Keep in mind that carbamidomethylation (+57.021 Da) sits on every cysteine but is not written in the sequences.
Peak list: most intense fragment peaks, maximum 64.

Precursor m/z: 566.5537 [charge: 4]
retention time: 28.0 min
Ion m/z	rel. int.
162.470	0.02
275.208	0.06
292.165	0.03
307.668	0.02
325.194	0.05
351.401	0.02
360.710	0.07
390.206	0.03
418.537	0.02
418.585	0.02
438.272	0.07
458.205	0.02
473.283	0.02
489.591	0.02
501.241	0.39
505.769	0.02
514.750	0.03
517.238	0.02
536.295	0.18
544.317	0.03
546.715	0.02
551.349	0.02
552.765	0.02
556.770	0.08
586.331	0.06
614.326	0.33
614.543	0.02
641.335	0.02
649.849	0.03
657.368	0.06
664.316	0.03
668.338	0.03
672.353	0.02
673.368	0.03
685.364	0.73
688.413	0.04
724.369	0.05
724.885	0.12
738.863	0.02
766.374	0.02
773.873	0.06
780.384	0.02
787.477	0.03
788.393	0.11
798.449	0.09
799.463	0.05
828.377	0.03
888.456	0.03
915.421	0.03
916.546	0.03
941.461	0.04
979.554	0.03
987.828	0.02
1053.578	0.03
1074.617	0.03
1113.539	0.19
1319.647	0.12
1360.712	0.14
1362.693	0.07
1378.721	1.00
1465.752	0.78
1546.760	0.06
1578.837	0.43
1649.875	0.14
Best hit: DRTQLAISPNNHEVHIYKK
P(correct): 50%
Alternatives: DRTQIAISPNNHEVHIYKK, probability 50%
I/L variants: identical fragment masses.
Peaks accounted for (best match): 275.208 = y2; 438.272 = y3; 551.349 = y4; 688.413 = y5; 787.477 = y6; 1053.578 = y8; 641.335 = y10^2+; 1378.721 = y11; 1465.752 = y12; 1578.837 = y13; 1649.875 = y14; 501.241 = b4; 614.326 = b5; 307.668 = b5^2+; 685.364 = b6; 798.449 = b7; 738.863 = b13^2+; 788.393 = b14^2+; 1360.712 = y11-H2O; 724.369 = y12-H2O^2+; 668.338 = b6-NH3; 586.331 = a5; 657.368 = a6; 292.165 = YK internal

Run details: This sample is of Carassius carassius origin. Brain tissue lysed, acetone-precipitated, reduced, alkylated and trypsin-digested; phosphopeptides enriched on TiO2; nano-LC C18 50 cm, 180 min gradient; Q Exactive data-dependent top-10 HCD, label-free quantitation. Sample conditions: material: brain; extract: phosphopeptides (TiO2 enrichment). Cleavage enzyme: trypsin. Mass spectrometer: Q Exactive.